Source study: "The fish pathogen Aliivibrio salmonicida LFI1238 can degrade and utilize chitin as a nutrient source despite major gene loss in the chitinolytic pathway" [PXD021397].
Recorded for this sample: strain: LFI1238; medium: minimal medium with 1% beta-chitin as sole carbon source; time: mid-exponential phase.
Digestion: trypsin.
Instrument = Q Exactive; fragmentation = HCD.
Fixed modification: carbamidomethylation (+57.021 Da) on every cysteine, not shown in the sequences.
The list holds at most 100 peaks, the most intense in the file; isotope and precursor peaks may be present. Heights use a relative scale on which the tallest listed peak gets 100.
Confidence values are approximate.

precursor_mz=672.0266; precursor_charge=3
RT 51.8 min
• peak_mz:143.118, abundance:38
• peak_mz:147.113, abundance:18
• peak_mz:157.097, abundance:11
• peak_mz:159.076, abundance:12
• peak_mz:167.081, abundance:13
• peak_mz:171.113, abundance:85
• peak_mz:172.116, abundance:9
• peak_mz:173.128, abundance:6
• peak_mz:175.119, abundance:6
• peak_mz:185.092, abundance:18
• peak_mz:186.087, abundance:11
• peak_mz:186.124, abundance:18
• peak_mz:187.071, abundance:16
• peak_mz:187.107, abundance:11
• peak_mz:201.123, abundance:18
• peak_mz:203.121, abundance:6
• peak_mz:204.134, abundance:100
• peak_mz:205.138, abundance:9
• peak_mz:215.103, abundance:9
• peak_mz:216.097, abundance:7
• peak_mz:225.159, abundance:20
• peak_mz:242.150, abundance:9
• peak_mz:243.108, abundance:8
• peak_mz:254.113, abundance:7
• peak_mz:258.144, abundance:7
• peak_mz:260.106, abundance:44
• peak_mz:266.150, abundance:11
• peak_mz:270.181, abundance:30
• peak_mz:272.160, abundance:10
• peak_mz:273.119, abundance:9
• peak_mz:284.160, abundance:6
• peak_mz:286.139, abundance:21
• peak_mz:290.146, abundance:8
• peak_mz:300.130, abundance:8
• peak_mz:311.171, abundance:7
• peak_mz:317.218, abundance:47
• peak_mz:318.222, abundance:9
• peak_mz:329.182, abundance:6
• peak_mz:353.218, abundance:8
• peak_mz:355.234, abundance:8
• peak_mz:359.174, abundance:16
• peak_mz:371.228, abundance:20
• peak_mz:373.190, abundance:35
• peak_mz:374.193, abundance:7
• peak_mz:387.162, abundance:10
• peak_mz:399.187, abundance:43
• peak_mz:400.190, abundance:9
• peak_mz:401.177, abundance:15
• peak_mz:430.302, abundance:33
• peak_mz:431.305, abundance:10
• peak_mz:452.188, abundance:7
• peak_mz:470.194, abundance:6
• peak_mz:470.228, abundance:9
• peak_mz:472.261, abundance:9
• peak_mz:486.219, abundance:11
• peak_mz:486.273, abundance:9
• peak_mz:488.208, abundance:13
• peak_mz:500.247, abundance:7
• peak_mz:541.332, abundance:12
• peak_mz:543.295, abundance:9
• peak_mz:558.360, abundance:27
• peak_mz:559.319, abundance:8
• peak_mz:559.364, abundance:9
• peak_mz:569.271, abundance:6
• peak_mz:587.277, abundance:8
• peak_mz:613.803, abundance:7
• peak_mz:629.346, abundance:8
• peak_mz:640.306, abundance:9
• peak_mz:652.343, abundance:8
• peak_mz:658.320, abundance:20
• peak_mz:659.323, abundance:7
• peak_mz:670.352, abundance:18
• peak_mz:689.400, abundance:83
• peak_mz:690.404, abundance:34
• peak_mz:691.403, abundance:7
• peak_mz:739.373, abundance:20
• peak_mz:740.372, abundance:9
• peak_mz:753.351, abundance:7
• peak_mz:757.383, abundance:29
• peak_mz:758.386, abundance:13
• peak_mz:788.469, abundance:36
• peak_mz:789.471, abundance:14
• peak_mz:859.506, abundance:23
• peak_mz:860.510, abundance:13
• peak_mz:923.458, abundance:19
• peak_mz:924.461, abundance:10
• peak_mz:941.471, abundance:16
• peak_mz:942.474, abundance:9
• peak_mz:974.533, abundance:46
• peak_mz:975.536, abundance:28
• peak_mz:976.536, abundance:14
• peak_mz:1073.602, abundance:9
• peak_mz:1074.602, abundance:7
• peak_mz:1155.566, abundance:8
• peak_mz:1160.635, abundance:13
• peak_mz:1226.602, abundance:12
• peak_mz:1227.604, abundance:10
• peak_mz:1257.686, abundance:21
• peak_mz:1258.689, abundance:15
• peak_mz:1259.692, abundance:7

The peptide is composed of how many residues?
Length: 21 residues.

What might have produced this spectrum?
1) VAVTGGGQSPSVDAVMQLIGK, secure, 99%

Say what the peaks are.
143.118 a2 | 147.113 y1 | 157.097 internal SP-CO | 159.076 internal TG | 167.081 internal SP-H2O | 171.113 b2 | 172.116 b2 isotope | 173.128 internal VT-CO | 185.092 internal SP | 186.087 internal GQ | 186.124 y2-H2O | 187.071 internal DA | 187.107 y2-NH3 | 201.123 internal VT | 204.134 y2 | 205.138 y2 isotope | 215.103 internal VD | 216.097 internal QS | 242.150 internal QL | 243.108 internal GGQ | 258.144 internal VTG | 260.106 internal MQ | 266.150 internal PSV-H2O | 270.181 b3 | 272.160 internal AVT | 273.119 internal GQS | 284.160 internal PSV | 286.139 internal VDA | 300.130 internal GGGQ | 317.218 y3 | 318.222 y3 isotope | 329.182 internal AVTG | 353.218 b4-H2O | 355.234 internal QLI | 359.174 internal VMQ | 371.228 b4 | 373.190 internal MQL | 374.193 internal MQL isotope | 399.187 internal PSVD | 400.190 internal PSVD isotope | 430.302 y4 | 431.305 y4 isotope | 472.261 internal VMQL | 486.273 internal MQLI | 541.332 y5-NH3 | 558.360 y5 | 559.364 y5 isotope | 629.346 y12++ | 652.343 b8-H2O | 670.352 b8 | 689.400 y6 | 690.404 y6 isotope | 691.403 y6 2nd isotope | 739.373 b9-H2O | 740.372 b9-H2O isotope | 757.383 b9 | 758.386 b9 isotope | 788.469 y7 | 789.471 y7 isotope | 859.506 y8 | 860.510 y8 isotope | 923.458 b11-H2O | 924.461 b11-H2O isotope | 941.471 b11 | 942.474 b11 isotope | 974.533 y9 | 975.536 y9 isotope | 976.536 y9 2nd isotope | 1073.602 y10 | 1074.602 y10 isotope | 1155.566 b13 | 1160.635 y11 | 1226.602 b14 | 1227.604 b14 isotope | 1257.686 y12 | 1258.689 y12 isotope | 1259.692 y12 2nd isotope

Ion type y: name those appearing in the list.
y1, y2, y3, y4, y5, y6, y7, y8, y9, y10, y11 and y12.

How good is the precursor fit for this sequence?
Theoretical m/z = 672.0261, thus error = +0.7 ppm.

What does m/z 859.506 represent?
The peak at m/z 859.506 comes from y8, that is, the last 8 residues (AVMQLIGK), charge 1+.